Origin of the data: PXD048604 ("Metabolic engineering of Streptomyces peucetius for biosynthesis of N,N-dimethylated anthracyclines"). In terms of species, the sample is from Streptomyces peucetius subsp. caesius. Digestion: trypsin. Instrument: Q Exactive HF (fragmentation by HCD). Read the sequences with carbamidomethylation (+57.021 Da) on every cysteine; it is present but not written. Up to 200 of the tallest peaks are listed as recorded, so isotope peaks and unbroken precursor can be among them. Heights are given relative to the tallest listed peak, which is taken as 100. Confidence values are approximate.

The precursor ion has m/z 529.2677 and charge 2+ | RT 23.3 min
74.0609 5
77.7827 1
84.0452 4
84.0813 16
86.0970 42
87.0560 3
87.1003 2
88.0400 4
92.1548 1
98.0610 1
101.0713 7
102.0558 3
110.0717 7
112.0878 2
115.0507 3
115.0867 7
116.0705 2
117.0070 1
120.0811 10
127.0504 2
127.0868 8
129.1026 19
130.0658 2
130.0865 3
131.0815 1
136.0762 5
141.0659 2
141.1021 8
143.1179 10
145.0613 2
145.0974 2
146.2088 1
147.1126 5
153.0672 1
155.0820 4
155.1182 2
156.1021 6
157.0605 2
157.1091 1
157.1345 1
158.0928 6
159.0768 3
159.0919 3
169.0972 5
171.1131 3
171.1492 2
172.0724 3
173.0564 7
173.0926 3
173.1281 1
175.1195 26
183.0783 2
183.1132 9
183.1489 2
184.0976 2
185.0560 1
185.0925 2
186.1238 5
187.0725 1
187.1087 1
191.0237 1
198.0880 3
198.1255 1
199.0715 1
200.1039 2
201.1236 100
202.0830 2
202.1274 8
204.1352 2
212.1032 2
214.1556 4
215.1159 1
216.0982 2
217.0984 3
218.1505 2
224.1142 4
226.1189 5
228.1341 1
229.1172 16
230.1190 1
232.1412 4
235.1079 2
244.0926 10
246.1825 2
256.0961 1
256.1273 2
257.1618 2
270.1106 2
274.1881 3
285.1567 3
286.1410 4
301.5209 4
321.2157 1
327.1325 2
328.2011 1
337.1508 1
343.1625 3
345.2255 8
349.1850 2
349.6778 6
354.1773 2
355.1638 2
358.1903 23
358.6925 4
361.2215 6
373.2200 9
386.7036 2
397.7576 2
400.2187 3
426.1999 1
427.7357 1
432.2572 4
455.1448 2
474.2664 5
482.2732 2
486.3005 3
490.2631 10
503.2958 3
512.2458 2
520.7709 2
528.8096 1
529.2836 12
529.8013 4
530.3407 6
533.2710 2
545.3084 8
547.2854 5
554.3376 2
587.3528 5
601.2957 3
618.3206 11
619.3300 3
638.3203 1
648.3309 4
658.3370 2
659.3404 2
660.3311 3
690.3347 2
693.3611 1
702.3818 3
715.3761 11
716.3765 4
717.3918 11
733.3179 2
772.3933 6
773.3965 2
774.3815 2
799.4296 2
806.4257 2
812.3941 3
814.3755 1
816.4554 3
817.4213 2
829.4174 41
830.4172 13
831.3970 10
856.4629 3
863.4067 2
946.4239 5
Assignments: y1 (175.1195) | y2 (274.1881) | y3 (361.2215) | y4 (490.2631) | y5 (618.3206) | y6 (715.3761) | y6++ (358.1903) | y7 (772.3933) | y7++ (386.7036) | y8 (829.4174) | b2 (229.1172) | b3 (286.1410) | b4 (343.1625) | y1-H2O (157.1091) | y1-NH3 (158.0928) | y2-NH3 (257.1618) | y5-NH3 (601.2957) | y6-H2O++ (349.1850) | y6-NH3++ (349.6778) | y8-NH3 (812.3941) | a1 (88.0400) | a2 (201.1236) | internal-GG-CO (87.0560) | internal-GG (115.0507) | internal-GP-CO (127.0868) | internal-IG-CO (143.1179) | internal-GP (155.0820) | internal-SV-H2O (169.0972) | internal-IG (171.1131) | internal-SV (187.1087) | internal-PQ-CO (198.1255) | internal-GGP (212.1032) | internal-PQ (226.1189) | internal-IGG (228.1341) | internal-PQE-H2O (337.1508) | internal-PQE (355.1638) | imm(E-H2O) (84.0452) | imm(L/I) (86.0970) | imm(Q) (101.0713) | imm(E) (102.0558) | imm(R-NH3) (112.0878) | imm(L/I) isotope (87.1003) | a2 isotope (202.1274) | b2 isotope (230.1190) | y6++ isotope (358.6925) | y6 isotope (716.3765) | y7 isotope (773.3965) | y8 isotope (830.4172)
Proposed sequence: DIGGPQESVR (0.99)
Molecular formula: C43H72N14O17 | Theoretical neutral mass: 1056.5200 Da | Mass error: +0.8 ppm | Intensity explained: 53% | Order not fixed by the main ion series: D1-I2